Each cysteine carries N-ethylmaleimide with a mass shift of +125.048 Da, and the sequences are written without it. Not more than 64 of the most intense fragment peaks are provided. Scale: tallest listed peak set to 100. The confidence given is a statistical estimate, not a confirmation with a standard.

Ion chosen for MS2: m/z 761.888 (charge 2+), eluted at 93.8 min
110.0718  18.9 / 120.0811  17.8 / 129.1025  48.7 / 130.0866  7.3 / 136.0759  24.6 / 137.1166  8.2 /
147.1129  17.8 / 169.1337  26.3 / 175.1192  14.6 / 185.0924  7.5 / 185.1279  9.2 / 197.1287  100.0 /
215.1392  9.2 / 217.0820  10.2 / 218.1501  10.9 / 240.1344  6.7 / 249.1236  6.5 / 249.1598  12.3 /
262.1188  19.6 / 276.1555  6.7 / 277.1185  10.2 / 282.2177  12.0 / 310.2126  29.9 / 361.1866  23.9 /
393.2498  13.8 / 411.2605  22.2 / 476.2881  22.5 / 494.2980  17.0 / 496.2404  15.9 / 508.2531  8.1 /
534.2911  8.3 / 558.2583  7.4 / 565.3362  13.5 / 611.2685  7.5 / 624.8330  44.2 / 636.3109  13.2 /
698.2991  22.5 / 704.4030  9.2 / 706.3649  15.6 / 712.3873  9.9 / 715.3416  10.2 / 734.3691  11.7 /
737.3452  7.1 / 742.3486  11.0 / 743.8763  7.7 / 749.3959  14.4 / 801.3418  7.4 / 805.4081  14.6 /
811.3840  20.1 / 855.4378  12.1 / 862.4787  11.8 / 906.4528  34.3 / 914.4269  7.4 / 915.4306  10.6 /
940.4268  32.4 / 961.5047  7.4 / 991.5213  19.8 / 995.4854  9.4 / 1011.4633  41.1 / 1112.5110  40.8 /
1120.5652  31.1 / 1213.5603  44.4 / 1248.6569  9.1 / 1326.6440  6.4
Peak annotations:
- y1-H2O, 129.1025
- y1-NH3, 130.0866
- imm. Y, 136.0759
- y1, 147.1129
- a2, 169.1337
- b2, 197.1287
- internal-IT, 215.1392
- y2, 276.1555
- a3, 282.2177
- b3, 310.2126
- b4-H2O, 393.2498
- b4, 411.2605
- b5-H2O, 494.2980
- y4, 496.2404
- b6-H2O, 565.3362
- y5, 611.2685
- y6, 698.2991
- b7, 712.3873
- y7, 811.3840
- y8, 940.4268
- y9, 1011.4633
- y10, 1112.5110
- y11, 1213.5603
- y12, 1326.6440
Call: [Delta:H(2)C(2)]-LGITTAEISDGYEK - good, 85%
Mods: an acetaldehyde adduct on the N-terminus; Monoisotopic mass: 1521.7563 Da; Bonds covered: 11 of 13; From protein: T-complex protein 1 subunit theta (CCT8, Q7K3J0); Position in protein: 121-134; Protein's organism: Drosophila melanogaster

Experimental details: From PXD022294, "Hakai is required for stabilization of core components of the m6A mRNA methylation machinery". The origin of the sample is Drosophila melanogaster. Recorded for this sample: strain: S2R+; material: cells; silac mix: Hakai knockdown (heavy) vs lacZ control knockdown (light), forward. Cleavage enzyme: trypsin. The measurements used Q Exactive Plus as the mass spectrometer and HCD for fragmentation.